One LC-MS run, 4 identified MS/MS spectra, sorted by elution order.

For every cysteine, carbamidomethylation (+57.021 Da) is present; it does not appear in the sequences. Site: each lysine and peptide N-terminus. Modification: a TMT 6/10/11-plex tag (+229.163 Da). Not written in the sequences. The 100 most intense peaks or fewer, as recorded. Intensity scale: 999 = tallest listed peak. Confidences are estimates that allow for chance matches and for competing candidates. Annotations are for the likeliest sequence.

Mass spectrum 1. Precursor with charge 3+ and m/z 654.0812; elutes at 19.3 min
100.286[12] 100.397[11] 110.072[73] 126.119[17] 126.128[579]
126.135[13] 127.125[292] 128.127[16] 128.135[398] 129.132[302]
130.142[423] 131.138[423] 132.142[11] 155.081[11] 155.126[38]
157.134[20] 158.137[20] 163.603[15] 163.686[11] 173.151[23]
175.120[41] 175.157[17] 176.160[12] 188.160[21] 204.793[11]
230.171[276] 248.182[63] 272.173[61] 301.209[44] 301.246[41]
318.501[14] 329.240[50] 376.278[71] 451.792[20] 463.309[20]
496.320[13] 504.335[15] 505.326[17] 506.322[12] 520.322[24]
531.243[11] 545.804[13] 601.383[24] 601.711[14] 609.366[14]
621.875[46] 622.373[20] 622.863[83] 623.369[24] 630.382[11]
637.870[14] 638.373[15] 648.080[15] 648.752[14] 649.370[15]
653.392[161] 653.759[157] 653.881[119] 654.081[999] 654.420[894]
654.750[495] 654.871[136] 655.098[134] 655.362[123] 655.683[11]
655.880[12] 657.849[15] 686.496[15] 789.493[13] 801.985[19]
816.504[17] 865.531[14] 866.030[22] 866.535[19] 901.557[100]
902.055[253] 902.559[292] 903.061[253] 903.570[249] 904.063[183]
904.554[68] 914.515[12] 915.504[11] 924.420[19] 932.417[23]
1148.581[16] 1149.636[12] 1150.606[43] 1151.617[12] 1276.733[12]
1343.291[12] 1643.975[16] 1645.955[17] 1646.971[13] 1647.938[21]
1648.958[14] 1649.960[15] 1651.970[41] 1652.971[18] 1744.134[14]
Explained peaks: parent+++ at 654.081, parent+++ isotope at 654.420, reporter ion at 126.128, parent+++ 2nd isotope at 654.750, reporter ion at 130.142, reporter ion at 131.138, reporter ion at 128.135, reporter ion at 129.132, reporter ion at 127.125, cleaved tag at 230.171, y1 at 376.278, b1 at 329.240, a1 at 301.246, y8++ at 816.504, y2 at 505.326, reporter ion at 126.119, reporter ion at 128.127, y7++ isotope at 638.373, b2 at 686.496, parent-H2O+++ at 648.080, y7++ at 637.870, y6++ at 609.366, reporter ion at 126.135, y4++ at 496.320, reporter ion isotope at 132.142
Call: VKGPEKEEK
How sure: 0.90
Monoisotopic mass: 1959.2176 Da
Measured neutral mass: 1959.222 Da

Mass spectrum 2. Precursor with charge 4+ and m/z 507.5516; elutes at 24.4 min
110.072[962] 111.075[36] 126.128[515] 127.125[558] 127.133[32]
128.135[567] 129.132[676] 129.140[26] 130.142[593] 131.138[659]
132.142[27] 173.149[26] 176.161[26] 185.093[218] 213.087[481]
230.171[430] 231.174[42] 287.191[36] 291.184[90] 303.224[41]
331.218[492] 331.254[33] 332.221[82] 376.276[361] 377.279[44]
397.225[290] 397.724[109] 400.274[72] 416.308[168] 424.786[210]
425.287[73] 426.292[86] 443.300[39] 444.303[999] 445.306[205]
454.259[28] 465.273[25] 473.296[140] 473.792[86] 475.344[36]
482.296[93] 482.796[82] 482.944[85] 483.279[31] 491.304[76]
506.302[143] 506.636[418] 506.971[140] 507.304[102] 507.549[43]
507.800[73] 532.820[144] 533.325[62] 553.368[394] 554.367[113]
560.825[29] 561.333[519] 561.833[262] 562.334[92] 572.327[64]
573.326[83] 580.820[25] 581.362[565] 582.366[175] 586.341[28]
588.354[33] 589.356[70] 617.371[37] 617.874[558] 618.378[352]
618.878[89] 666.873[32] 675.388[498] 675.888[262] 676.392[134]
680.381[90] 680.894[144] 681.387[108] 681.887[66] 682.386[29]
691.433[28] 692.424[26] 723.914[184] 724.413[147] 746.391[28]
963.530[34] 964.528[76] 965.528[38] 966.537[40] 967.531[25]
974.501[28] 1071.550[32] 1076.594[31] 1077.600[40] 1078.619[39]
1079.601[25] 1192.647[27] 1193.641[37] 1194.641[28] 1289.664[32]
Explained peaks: b2 at 444.303, immonium H at 110.072, reporter ion at 129.132, reporter ion at 131.138, reporter ion at 130.142, reporter ion at 128.135, b3 at 581.362, reporter ion at 127.125, y7++ at 617.874, y6++ at 561.333, reporter ion at 126.128, y8++ at 675.388, b1 at 331.218, internal PD at 213.087, cleaved tag at 230.171, a3 at 553.368, y1 at 376.276, y7++ isotope at 618.378, b5++ at 397.225, y6++ isotope at 561.833, y8++ isotope at 675.888, internal PD-CO at 185.093, y3++ at 424.786, b2 isotope at 445.306, y9++ at 723.914, b3 isotope at 582.366, a2 at 416.308, y9++ isotope at 724.413, y5++ at 532.820, y2-H2O at 473.296, parent+++ at 676.392, a3 isotope at 554.367, b5++ isotope at 397.724, y4++ at 482.296, y6++ 2nd isotope at 562.334, b3++ at 291.184, y7++ 2nd isotope at 618.878, b2-H2O at 426.292, y9+++ at 482.944, b1 isotope at 332.221, y4++ isotope at 482.796, y2 at 491.304, parent++++ isotope at 507.800, y3++ isotope at 425.287, y5++ isotope at 533.325, y1 isotope at 377.279, parent++++ at 507.549, cleaved tag isotope at 231.174, a1 at 303.224, immonium H isotope at 111.075, reporter ion at 127.133, y8-NH3++ at 666.873, y9+++ isotope at 483.279, reporter ion isotope at 132.142, reporter ion at 129.140
Call: TLHPDLGTDKDK
How sure: 0.99
Monoisotopic mass: 2026.1667 Da
Measured neutral mass: 2026.177 Da

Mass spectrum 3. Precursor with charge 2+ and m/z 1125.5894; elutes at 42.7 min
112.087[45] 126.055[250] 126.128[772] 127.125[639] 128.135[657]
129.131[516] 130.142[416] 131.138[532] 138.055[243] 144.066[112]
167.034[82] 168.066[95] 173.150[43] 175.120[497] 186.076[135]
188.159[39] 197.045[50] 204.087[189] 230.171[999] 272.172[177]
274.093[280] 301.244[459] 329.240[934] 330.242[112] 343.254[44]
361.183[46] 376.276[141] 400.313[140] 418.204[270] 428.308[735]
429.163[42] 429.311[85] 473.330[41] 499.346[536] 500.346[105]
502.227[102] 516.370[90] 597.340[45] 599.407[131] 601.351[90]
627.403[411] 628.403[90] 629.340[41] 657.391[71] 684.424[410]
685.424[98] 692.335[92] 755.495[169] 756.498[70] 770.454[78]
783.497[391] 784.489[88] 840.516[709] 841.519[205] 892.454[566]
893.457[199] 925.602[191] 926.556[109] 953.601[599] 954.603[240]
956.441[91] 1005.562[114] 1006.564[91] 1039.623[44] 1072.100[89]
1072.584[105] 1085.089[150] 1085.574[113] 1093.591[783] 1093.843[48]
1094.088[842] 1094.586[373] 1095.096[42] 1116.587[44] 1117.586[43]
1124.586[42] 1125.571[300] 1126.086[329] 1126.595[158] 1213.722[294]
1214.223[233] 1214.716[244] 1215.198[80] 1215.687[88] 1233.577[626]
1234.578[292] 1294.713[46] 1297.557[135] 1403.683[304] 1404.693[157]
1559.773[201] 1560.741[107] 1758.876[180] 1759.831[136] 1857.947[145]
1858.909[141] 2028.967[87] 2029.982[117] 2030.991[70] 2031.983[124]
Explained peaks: cleaved tag at 230.171, b1 at 329.240, parent-CH4SO++ isotope at 1094.088, parent-CH4SO++ at 1093.591, reporter ion at 126.128, b2 at 428.308, b7 at 840.516, reporter ion at 128.135, reporter ion at 127.125, y11-CH4SO at 1233.577, b8 at 953.601, y8-CH4SO at 892.454, b3 at 499.346, reporter ion at 131.138, reporter ion at 129.131, y1 at 175.120, a1 at 301.244, reporter ion at 130.142, b4 at 627.403, b5 at 684.424, b6 at 783.497, parent-CH4SO++ 2nd isotope at 1094.586, y13-CH4SO at 1403.683, y11-CH4SO isotope at 1234.578, b8 isotope at 954.603, b7 isotope at 841.519, y15-CH4SO at 1559.773, y8-CH4SO isotope at 893.457, a8 at 925.602, y17-CH4SO at 1758.876, a6 at 755.495, y13-CH4SO isotope at 1404.693, y18-CH4SO at 1857.947, a2 at 400.313, a4 at 599.407, b1 isotope at 330.242, b3 isotope at 500.346, b5 isotope at 685.424, y6-CH4SO at 692.335, b4 isotope at 628.403, b2 isotope at 429.311, a6 isotope at 756.498, y3 at 361.183, b11 at 1294.713, immonium R-NH3 at 112.087, parent-H2O++ at 1116.587, internal PEDS at 429.163, parent-CH4SO++ 3rd isotope at 1095.096
Call: VVAQGVGIPEDSIFTM(+15.99)ADR
How sure: 0.99
Monoisotopic mass: 2249.1565 Da
Measured neutral mass: 2249.164 Da

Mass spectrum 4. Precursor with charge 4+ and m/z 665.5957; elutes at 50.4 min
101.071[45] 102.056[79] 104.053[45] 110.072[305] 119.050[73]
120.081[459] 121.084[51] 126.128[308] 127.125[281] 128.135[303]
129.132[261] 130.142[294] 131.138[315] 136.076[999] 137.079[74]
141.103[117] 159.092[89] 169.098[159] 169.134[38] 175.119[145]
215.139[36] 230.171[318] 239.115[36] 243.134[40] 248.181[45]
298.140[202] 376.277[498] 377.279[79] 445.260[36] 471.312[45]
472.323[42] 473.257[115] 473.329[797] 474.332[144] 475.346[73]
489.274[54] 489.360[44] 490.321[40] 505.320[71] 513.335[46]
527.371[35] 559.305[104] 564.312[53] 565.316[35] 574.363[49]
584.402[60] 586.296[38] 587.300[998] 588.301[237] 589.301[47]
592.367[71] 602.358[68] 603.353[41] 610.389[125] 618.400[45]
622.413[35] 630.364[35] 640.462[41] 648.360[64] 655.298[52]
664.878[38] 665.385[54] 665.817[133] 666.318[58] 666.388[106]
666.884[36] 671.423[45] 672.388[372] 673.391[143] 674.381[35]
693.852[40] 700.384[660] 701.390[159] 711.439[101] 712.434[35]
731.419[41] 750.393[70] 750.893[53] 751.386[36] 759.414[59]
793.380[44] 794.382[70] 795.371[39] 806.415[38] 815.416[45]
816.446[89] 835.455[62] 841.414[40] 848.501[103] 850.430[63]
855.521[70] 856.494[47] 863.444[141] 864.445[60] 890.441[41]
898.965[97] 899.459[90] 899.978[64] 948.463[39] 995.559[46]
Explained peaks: immonium Y at 136.076, b4 at 587.300, y2 at 473.329, b5 at 700.384, y1 at 376.277, immonium F at 120.081, a5 at 672.388, cleaved tag at 230.171, reporter ion at 131.138, reporter ion at 126.128, immonium H at 110.072, reporter ion at 128.135, reporter ion at 130.142, reporter ion at 127.125, reporter ion at 129.132, b4 isotope at 588.301, internal PAE at 298.140, b5 isotope at 701.390, internal PA at 169.098, y2 isotope at 474.332, a5 isotope at 673.391, b6 at 863.444, y3 at 610.389, internal PA-CO at 141.103, b3 at 473.257, a4 at 559.305, y5 at 848.501, y4 at 711.439, y13++ at 898.965, y13++ isotope at 899.459, immonium E at 102.056, y1 isotope at 377.279, immonium Y isotope at 137.079, y10++ at 750.393, y12++ at 850.430, a6 at 835.455, b6 isotope at 864.445, y6-H2O++ at 489.274, y10++ isotope at 750.893, internal PAELED at 655.298, immonium F isotope at 121.084, b4 2nd isotope at 589.301, y6 at 995.559, y13-NH3++ at 890.441, y9++ at 693.852, internal EL at 243.134, y11-NH3++ at 806.415, a3 at 445.260, internal HT at 239.115, internal EL-CO at 215.139
Call: GGENIYPAELEDFFHTHPK
How sure: 0.99
Monoisotopic mass: 2658.3484 Da
Measured neutral mass: 2658.354 Da

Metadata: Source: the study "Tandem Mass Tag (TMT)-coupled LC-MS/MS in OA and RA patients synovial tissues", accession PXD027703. The biological material was derived from Homo sapiens. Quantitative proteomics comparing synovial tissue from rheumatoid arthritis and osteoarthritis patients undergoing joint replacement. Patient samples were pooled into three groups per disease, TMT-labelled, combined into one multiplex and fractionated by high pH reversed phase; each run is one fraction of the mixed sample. Sample details: run type: fraction series; material: synovial tissue; mixed groups: rheumatoid arthritis pools and osteoarthritis pools; extract: high pH reversed-phase peptide fraction. Protease for the digest: trypsin. Which instrument and fragmentation? Q Exactive and HCD.